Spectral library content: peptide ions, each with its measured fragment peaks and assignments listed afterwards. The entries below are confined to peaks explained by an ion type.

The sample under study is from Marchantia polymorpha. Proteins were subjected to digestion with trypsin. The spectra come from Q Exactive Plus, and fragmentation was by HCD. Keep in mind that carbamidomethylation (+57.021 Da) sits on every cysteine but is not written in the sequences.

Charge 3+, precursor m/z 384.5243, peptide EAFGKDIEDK
Mz=120.081; rel_int=100; ann=imm F
Mz=129.102; rel_int=47; ann=y1-H2O+
Mz=402.708; rel_int=29; ann=y7++
Mz=619.292; rel_int=23; ann=y5+
Mz=262.139; rel_int=21; ann=y2+
Mz=147.113; rel_int=17; ann=y1+
Mz=476.242; rel_int=16; ann=y8++
Mz=130.086; rel_int=16; ann=y1-NH3+
Mz=373.171; rel_int=13; ann=y3-H2O+
Mz=186.123; rel_int=13; ann=GK internal
Mz=183.076; rel_int=9; ann=b2-H2O+
Mz=630.288; rel_int=8; ann=b6-H2O+
Mz=391.180; rel_int=7; ann=y3+
Mz=173.092; rel_int=7; ann=a2+
Mz=804.408; rel_int=7; ann=y7+
Mz=504.266; rel_int=6; ann=y4+
Mz=102.055; rel_int=6; ann=a1+
Mz=201.123; rel_int=6; ann=DI-CO internal
Mz=301.150; rel_int=5; ann=GKD internal
Mz=317.830; rel_int=4; ann=y8+++
Mz=374.200; rel_int=4; ann=y6++
Mz=448.217; rel_int=4; ann=FGKD internal
Mz=393.701; rel_int=4; ann=y7-H2O++
Mz=177.102; rel_int=3; ann=FG-CO internal
Mz=365.684; rel_int=3; ann=y6-NH3++
Mz=205.098; rel_int=2; ann=FG internal
Mz=601.284; rel_int=2; ann=y5-H2O+
Mz=229.118; rel_int=2; ann=DI internal
Mz=467.238; rel_int=2; ann=y8-H2O++
Mz=244.130; rel_int=2; ann=y2-H2O+
Mz=786.391; rel_int=1; ann=y7-H2O+
Mz=333.192; rel_int=1; ann=FGK internal
Mz=201.085; rel_int=1; ann=b2+
Mz=101.108; rel_int=1; ann=imm K
Reliability: 99%

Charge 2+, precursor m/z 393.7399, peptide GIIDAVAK
Mz=143.118; rel_int=100; ann=a2+
Mz=616.365; rel_int=52; ann=y6+
Mz=503.281; rel_int=23; ann=y5+
Mz=218.150; rel_int=21; ann=y2+
Mz=171.112; rel_int=17; ann=b2+
Mz=300.155; rel_int=16; ann=IDA internal
Mz=388.255; rel_int=14; ann=y4+
Mz=201.123; rel_int=9; ann=y2-NH3+
Mz=147.113; rel_int=8; ann=y1+
Mz=357.177; rel_int=8; ann=DAVA internal
Mz=129.102; rel_int=7; ann=y1-H2O+
Mz=229.118; rel_int=6; ann=ID internal
Mz=286.139; rel_int=6; ann=DAV internal
Mz=371.229; rel_int=6; ann=y4-NH3+
Mz=317.217; rel_int=6; ann=y3+
Mz=399.223; rel_int=4; ann=b4+
Mz=200.139; rel_int=3; ann=y2-H2O+
Mz=130.086; rel_int=3; ann=y1-NH3+
Mz=470.259; rel_int=2; ann=b5+
Mz=442.262; rel_int=2; ann=a5+
Mz=308.688; rel_int=1; ann=y6++
Mz=187.070; rel_int=1; ann=DA internal
Reliability: 99%

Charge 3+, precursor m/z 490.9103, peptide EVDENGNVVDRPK
Mz=614.362; rel_int=100; ann=y5+
Mz=201.123; rel_int=66; ann=a2+
Mz=515.293; rel_int=62; ann=y4+
Mz=621.807; rel_int=61; ann=y11++
Mz=211.108; rel_int=42; ann=b2-H2O+
Mz=499.772; rel_int=40; ann=y9++
Mz=102.055; rel_int=36; ann=a1+
Mz=400.266; rel_int=35; ann=y3+
Mz=713.429; rel_int=30; ann=y6+
Mz=555.287; rel_int=25; ann=y10-H2O++
Mz=442.752; rel_int=20; ann=y8++
Mz=613.296; rel_int=19; ann=y11-NH3++
Mz=884.495; rel_int=17; ann=y8+
Mz=129.102; rel_int=17; ann=y1-H2O+
Mz=326.135; rel_int=16; ann=b3-H2O+
Mz=147.113; rel_int=16; ann=y1+
Mz=307.684; rel_int=15; ann=y5++
Mz=564.293; rel_int=15; ann=y10++
Mz=244.165; rel_int=14; ann=y2+
Mz=286.115; rel_int=12; ann=NGN internal
Mz=827.478; rel_int=11; ann=y7+
Mz=229.117; rel_int=10; ann=b2+
Mz=596.350; rel_int=9; ann=y5-H2O+
Mz=258.150; rel_int=8; ann=y4++
Mz=998.531; rel_int=8; ann=y9+
Mz=371.203; rel_int=7; ann=VDR internal
Mz=357.218; rel_int=7; ann=y6++
Mz=130.086; rel_int=7; ann=y1-NH3+
Reliability: 99%

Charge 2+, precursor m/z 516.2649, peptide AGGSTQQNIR
Mz=530.303; rel_int=100; ann=y4+
Mz=658.360; rel_int=97; ann=y5+
Mz=175.119; rel_int=95; ann=y1+
Mz=759.409; rel_int=85; ann=y6+
Mz=402.244; rel_int=76; ann=y3+
Mz=129.066; rel_int=61; ann=b2+
Mz=186.087; rel_int=32; ann=b3+
Mz=903.465; rel_int=30; ann=y8+
Mz=101.071; rel_int=29; ann=a2+
Mz=641.337; rel_int=29; ann=y5-NH3+
Mz=171.076; rel_int=27; ann=ST-H2O internal
Mz=846.442; rel_int=25; ann=y7+
Mz=288.203; rel_int=22; ann=y2+
Mz=960.483; rel_int=19; ann=y9+
Mz=189.086; rel_int=16; ann=ST internal
Mz=145.060; rel_int=16; ann=GS internal
Mz=414.718; rel_int=14; ann=y7-H2O++
Mz=380.206; rel_int=14; ann=y6++
Mz=273.118; rel_int=14; ann=b4+
Mz=255.108; rel_int=13; ann=b4-H2O+
Mz=245.124; rel_int=12; ann=a4+
Mz=471.741; rel_int=11; ann=y9-H2O++
Mz=513.278; rel_int=11; ann=y4-NH3+
Mz=371.202; rel_int=11; ann=y6-H2O++
Mz=202.082; rel_int=11; ann=GGS internal
Mz=356.154; rel_int=10; ann=b5-H2O+
Mz=329.686; rel_int=10; ann=y5++
Mz=230.113; rel_int=9; ann=TQ internal
Mz=385.219; rel_int=9; ann=y3-NH3+
Mz=443.230; rel_int=9; ann=y8-H2O++
Mz=415.214; rel_int=8; ann=y7-NH3++
Mz=371.695; rel_int=8; ann=y6-NH3++
Mz=742.388; rel_int=8; ann=y6-NH3+
Mz=212.103; rel_int=8; ann=TQ-H2O internal
Mz=228.133; rel_int=7; ann=NI internal
Mz=158.092; rel_int=7; ann=a3+
Mz=257.122; rel_int=7; ann=QQ internal
Mz=184.072; rel_int=6; ann=GGS-H2O internal
Mz=886.434; rel_int=6; ann=y8-NH3+
Mz=423.724; rel_int=6; ann=y7++
Reliability: 99%

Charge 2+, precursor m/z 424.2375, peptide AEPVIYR
Mz=647.386; rel_int=100; ann=y5+
Mz=324.197; rel_int=89; ann=y5++
Mz=451.266; rel_int=71; ann=y3+
Mz=173.092; rel_int=65; ann=a2+
Mz=169.133; rel_int=48; ann=PV-CO internal
Mz=550.334; rel_int=46; ann=y4+
Mz=201.087; rel_int=32; ann=b2+
Mz=197.128; rel_int=29; ann=PV internal
Mz=102.055; rel_int=21; ann=imm E
Mz=175.119; rel_int=15; ann=y1+
Mz=338.181; rel_int=12; ann=y2+
Mz=310.212; rel_int=5; ann=PVI internal
Mz=321.156; rel_int=5; ann=y2-NH3+
Mz=136.076; rel_int=5; ann=imm Y
Mz=434.240; rel_int=4; ann=y3-NH3+
Mz=630.359; rel_int=3; ann=y5-NH3+
Mz=758.412; rel_int=2; ann=y6-H2O+
Mz=158.092; rel_int=2; ann=y1-NH3+
Mz=298.137; rel_int=1; ann=b3+
Reliability: 99%